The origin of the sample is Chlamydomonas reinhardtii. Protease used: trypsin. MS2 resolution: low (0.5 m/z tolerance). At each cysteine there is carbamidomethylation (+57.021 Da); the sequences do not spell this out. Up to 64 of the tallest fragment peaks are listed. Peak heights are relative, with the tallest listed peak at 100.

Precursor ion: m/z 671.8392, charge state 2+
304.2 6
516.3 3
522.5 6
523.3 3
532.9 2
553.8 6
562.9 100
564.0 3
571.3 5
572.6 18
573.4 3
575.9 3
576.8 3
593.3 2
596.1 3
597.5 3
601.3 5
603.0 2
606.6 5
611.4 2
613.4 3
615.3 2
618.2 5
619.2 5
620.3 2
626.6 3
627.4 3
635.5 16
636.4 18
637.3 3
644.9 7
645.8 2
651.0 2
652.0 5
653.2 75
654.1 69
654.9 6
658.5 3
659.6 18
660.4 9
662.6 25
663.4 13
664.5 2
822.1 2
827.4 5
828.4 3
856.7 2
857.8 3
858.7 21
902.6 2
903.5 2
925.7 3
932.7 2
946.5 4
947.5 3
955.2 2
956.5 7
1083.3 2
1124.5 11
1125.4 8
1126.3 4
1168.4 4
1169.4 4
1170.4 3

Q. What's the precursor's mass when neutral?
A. A neutral mass of 1341.664 Da follows from (m/z − 1.00728) × 2.

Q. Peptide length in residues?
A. Residue count: 12.

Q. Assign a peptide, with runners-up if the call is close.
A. MSPAEYAYAVLK
Conf.: 0.99
Next best: n/a

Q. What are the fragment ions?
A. 516.3: b5 | 562.9: y10(2+) | 593.3: y5 | 662.6: prec-H2O(2+) | 827.4: y7 | 828.4: y7 iso1 | 1083.3: b10 | 1124.5: y10 | 1125.4: y10 iso1